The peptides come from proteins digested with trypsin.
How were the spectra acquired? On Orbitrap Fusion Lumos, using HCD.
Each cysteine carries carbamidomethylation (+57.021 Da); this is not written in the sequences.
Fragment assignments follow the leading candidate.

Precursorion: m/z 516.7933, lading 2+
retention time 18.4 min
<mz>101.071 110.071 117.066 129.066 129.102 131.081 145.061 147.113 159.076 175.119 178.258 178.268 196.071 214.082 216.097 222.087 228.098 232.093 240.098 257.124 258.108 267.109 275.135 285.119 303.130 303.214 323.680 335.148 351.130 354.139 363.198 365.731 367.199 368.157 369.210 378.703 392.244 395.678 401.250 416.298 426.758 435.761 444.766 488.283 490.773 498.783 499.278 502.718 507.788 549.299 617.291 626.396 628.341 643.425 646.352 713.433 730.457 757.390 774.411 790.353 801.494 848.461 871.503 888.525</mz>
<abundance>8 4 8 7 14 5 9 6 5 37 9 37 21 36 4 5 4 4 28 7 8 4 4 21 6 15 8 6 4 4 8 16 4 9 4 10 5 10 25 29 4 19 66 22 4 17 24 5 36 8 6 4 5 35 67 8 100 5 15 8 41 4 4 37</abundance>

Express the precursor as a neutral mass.
1031.572 Da, obtained as 2 × (m/z − 1.00728).

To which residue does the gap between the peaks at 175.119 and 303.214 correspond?
The spacing comes out at 128.095. That corresponds to lysine (K), residue mass 128.095.

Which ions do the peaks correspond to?
immonium Q	101.071
a2	117.066
int SA-CO	131.081
b2	145.061
int SA	159.076
y1	175.119
b3-H2O	214.082
int SQ	216.097
b3	232.093
a4	275.135
b4-H2O	285.119
b4	303.130
y2	303.214
y6^2+	365.731
y7-H2O^2+	392.244
y7^2+	401.250
y3	416.298
y8-H2O^2+	435.761
y8^2+	444.766
y9^2+	488.283
precursor-H2O^2+	507.788
b7	617.291
y5-NH3	626.396
y5	643.425
y6-NH3	713.433
y6	730.457
y7	801.494
y8-NH3	871.503
y8	888.525

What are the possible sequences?
GSSASQVLKR
Conf.: firm